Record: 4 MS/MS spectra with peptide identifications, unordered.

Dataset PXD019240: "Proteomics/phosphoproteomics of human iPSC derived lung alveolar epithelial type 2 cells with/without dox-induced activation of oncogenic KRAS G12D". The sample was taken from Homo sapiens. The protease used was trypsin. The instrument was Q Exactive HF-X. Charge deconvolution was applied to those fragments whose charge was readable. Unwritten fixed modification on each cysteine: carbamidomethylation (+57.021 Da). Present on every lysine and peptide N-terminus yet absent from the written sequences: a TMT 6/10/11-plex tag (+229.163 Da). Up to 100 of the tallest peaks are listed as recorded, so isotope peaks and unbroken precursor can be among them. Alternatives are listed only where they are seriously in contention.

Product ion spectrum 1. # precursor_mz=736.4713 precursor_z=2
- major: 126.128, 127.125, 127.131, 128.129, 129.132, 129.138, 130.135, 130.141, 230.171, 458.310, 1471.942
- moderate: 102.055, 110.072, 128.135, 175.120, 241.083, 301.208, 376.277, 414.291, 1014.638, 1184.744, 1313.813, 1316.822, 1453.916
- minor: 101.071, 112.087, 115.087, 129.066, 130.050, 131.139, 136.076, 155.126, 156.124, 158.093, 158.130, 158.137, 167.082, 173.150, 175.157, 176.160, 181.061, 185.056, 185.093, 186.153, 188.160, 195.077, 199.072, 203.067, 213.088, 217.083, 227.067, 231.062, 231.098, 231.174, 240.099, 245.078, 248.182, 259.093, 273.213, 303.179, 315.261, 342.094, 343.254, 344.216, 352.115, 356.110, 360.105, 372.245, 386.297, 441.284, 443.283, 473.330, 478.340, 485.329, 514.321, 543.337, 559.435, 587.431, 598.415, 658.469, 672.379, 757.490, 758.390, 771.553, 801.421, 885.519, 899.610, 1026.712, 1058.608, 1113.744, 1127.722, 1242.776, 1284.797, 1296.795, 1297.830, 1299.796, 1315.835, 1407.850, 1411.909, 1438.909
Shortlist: {"KALQDLGLR": 0.99}
Precursor error: -0.5 ppm | Bond coverage: 8 of 8 | Protein: Putative hydrolase DDAH2 (DDAH2, O95865) | Precursor neutral mass: 1470.928 Da
Assigned peaks:
ion	m/z
Q immonium	101.071
R-NH3 immonium	112.087
reporter	126.128
reporter	127.125
reporter	127.131
reporter	128.129
reporter	128.135
reporter	129.132
reporter	129.138
reporter	130.135
reporter	130.141
reporter	131.139
y1-NH3	158.093
y1	175.120
intact tag	230.171
intact tag isotope	231.174
y4-NH3	441.284
y4	458.310
a1	559.435
b1	587.431
b2	658.469
b3	771.553
y8	885.519
b4	899.610
b5	1014.638
b6	1127.722
b7	1184.744
b8	1297.830
precursor	1471.942

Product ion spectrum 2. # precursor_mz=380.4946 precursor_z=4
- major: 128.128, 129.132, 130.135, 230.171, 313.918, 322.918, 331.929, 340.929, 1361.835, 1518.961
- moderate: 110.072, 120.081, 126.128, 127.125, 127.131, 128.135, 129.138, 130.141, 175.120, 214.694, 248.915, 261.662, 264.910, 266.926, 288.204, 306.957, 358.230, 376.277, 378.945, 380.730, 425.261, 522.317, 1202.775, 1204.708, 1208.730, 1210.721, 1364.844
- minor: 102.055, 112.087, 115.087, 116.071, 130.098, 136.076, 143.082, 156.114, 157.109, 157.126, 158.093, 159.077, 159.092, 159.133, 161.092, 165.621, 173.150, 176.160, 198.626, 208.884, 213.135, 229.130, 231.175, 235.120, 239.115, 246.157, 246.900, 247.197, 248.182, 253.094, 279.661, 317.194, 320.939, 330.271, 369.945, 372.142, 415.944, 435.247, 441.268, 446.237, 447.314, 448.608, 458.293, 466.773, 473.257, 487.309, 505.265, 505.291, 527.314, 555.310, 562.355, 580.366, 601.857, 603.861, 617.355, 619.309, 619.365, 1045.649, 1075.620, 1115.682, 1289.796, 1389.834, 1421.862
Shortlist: {"KKEEAAR": 0.90}
Precursor error: -0.3 ppm | Bond coverage: 5 of 6 | Protein: Cysteine--tRNA ligase, cytoplasmic (CARS1, P49589) | Precursor neutral mass: 1517.949 Da
Assigned peaks:
ion	m/z
E immonium	102.055
R-NH3 immonium	112.087
reporter	126.128
reporter	127.125
reporter	127.131
reporter	128.128
reporter	128.135
reporter	129.132
reporter	129.138
reporter	130.135
reporter	130.141
y1-H2O	157.109
y1-NH3	158.093
y1	175.120
y2-NH3	229.130
intact tag	230.171
intact tag isotope	231.175
y2	246.157
y3	317.194
y4	446.237
y6^2	466.773
b4	1202.775
precursor	1518.961

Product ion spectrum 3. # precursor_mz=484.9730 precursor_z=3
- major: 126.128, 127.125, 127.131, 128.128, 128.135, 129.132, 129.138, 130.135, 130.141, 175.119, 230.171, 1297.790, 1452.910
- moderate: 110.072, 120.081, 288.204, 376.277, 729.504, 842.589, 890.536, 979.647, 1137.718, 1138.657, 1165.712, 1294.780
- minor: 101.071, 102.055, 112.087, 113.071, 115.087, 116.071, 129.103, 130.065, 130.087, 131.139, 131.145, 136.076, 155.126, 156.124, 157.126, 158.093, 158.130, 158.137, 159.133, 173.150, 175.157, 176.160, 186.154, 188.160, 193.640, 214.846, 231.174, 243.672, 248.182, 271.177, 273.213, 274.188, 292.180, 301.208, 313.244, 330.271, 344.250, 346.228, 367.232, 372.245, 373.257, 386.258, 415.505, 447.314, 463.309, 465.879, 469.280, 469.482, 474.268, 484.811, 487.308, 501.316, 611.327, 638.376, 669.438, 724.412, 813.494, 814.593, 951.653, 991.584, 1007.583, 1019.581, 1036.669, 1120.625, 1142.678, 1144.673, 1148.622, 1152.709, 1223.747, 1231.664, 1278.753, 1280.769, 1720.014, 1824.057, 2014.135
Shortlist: {"AAKLHGELR": 0.99}
Precursor error: -0.5 ppm | Bond coverage: 8 of 8 | Protein: Mannosyl-oligosaccharide glucosidase (MOGS, Q13724) | Precursor neutral mass: 1451.897 Da
Assigned peaks:
ion	m/z
E immonium	102.055
H immonium	110.072
R-NH3 immonium	112.087
reporter	126.128
reporter	127.125
reporter	127.131
reporter	128.128
reporter	128.135
reporter	129.132
reporter	129.138
reporter	130.135
reporter	130.141
reporter	131.139
reporter	131.145
y1-NH3	158.093
y1	175.119
intact tag	230.171
intact tag isotope	231.174
y2-NH3	271.177
a1	273.213
y2	288.204
b1	301.208
a2	344.250
b2	372.245
y4	474.268
y5	611.327
y6	724.412
b3	729.504
a4	814.593
b4	842.589
a5	951.653
b5	979.647
b6	1036.669
a7	1137.718
y8	1152.709
b7	1165.712
precursor	1452.910

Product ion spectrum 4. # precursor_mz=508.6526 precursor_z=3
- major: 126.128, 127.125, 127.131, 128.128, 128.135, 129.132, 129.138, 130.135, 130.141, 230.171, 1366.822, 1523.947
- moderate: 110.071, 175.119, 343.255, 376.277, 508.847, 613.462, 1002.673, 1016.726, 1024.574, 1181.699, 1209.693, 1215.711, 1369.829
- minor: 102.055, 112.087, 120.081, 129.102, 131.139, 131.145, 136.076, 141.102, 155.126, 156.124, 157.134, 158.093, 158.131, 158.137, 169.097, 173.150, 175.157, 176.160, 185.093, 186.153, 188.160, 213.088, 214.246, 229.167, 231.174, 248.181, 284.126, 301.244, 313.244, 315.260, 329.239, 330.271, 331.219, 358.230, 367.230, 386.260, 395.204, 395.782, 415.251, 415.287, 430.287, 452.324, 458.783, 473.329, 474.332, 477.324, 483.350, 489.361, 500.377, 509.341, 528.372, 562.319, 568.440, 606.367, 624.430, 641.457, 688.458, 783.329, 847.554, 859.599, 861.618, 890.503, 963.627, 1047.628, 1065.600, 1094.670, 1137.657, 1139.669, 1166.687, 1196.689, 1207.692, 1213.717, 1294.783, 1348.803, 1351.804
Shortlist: {"ISMKETK": 0.90}
Precursor error: -0.1 ppm | Bond coverage: 6 of 6 | Protein: Brefeldin A-inhibited guanine nucleotide-exchange protein 1 (ARFGEF1, Q9Y6D6) | Precursor neutral mass: 1522.936 Da
Assigned peaks:
ion	m/z
E immonium	102.055
reporter	126.128
reporter	127.125
reporter	127.131
reporter	128.128
reporter	128.135
reporter	129.132
reporter	129.138
reporter	130.135
reporter	130.141
reporter	131.139
reporter	131.145
intact tag	230.171
intact tag isotope	231.174
a1	315.260
b1	343.255
y1	376.277
b2	430.287
y2	477.324
y3	606.367
y4	963.627
b5	1047.628
y5	1094.670
y6	1181.699
precursor	1523.947